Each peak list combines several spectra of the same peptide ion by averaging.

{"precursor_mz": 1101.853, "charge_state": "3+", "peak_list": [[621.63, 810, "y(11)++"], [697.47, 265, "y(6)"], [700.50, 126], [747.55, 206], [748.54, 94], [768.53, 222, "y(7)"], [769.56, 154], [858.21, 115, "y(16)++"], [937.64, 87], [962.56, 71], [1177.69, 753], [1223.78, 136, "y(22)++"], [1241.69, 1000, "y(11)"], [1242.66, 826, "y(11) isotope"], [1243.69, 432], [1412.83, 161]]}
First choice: VANDVETEQIVFEDTSDGIPTQM[+15.9949]ASAVQHR
P(correct): 0.60

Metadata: The sample was obtained from Zea mays. The spectra were recorded with HCD fragmentation. Fragment masses are of low resolution, good to about 0.5 m/z.